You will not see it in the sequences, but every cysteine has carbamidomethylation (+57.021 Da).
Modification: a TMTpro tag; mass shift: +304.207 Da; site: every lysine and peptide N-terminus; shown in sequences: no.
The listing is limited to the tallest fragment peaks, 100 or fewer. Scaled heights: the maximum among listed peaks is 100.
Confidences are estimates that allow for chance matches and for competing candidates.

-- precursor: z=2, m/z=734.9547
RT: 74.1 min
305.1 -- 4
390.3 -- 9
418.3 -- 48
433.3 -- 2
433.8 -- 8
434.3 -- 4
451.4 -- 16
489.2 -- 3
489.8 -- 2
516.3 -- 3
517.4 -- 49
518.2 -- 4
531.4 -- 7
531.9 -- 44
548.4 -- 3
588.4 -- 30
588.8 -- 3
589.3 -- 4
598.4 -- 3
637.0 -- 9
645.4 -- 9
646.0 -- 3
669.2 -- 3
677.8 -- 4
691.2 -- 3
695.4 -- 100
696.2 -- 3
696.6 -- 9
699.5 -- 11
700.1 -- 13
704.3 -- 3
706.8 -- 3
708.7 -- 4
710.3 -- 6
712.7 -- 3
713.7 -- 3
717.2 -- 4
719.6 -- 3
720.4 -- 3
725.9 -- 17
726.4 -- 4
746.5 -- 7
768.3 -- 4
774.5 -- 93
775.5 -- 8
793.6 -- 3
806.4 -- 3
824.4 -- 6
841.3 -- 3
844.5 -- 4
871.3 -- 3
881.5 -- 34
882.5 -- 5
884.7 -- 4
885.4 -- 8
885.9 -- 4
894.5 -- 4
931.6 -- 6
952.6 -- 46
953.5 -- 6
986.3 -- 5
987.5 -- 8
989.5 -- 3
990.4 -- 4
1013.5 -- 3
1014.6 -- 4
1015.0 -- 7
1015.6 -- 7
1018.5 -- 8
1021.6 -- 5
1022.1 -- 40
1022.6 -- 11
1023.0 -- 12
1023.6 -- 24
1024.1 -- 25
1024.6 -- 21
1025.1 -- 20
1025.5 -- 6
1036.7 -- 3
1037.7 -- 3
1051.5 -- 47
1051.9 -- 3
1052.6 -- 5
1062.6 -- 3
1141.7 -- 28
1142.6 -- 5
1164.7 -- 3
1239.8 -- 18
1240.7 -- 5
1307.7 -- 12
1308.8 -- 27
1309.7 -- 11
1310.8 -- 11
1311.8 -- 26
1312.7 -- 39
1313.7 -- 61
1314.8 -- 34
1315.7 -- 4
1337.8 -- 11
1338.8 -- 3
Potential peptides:
1. LVAGEPFK	99%
Theoretical neutral mass: 1467.8946 Da; Precursor mass error: +0.1 ppm; Bond coverage: 7 of 7; Protein match: Isovaleryl-CoA dehydrogenase (KY5_2919, A0A291Q8X0); Taxon: Streptomyces formicae
Annotation: 451.4 y1, 598.4 y2, 695.4 y3, 824.4 y4, 881.5 y5, 952.6 y6, 1051.5 y7, 418.3 b1, 517.4 b2, 588.4 b3, 645.4 b4, 774.5 b5, 1018.5 b7, 434.3 y1-NH3, 806.4 y4-H2O, 390.3 a1, 746.5 a5, 725.9 prec-H2O 2+, 775.5 b5 isotope, 882.5 y5 isotope, 953.5 y6 isotope

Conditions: The biological material was derived from Streptomyces formicae. Digest: trypsin. The spectra come from Orbitrap Eclipse, and fragmentation was by CID. Expect fragment mass errors of up to 0.5 m/z.